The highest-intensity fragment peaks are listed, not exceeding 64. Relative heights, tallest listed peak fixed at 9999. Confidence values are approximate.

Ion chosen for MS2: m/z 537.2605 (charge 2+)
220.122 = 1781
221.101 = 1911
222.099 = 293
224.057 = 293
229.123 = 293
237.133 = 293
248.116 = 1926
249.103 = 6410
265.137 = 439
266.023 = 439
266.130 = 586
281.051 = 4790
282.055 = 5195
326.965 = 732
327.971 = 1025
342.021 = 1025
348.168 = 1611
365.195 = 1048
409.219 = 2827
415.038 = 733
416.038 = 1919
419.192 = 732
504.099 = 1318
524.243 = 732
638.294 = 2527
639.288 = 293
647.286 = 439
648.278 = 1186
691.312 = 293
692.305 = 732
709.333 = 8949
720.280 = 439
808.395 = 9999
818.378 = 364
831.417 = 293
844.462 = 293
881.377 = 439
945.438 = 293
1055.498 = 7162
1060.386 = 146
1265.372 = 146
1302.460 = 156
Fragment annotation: y(3) (409.219), y(4) (524.243), y(5) (638.294), y(6) (709.333), y(7) (808.395), y(8) (945.438), b(2) (266.130), b(3) (365.195), y(6)-H2O (691.312), y(6)-NH3 (692.305), b(2)-H2O (248.116), b(2)-NH3 (249.103), b(3)-NH3 (348.168), b(6)-H2O (647.286), b(6)-NH3 (648.278), b(8)-H2O (881.377), internal HV (237.133)
Peptide call: QHVANDYAR
How sure: 0.99
Modifications: none | Molecular formula: C45H68N16O15 | Share of listed intensity explained: 56% | Cleavages seen: 6 of 8 | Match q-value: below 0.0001 | Precursor neutral mass: 1072.506 Da | Order taken from the database: Y7-R9

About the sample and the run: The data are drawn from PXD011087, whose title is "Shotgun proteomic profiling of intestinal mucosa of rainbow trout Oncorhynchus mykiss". The origin of the sample is Oncorhynchus mykiss. Recorded for this sample: material: posterior intestinal mucosa; treatment: Yersinia ruckeri biotype 2 (A7959-11) bath exposure; time: 3 days post exposure; extract: FASP tryptic digest. Digested with trypsin. MS/MS acquired on TripleTOF 5600.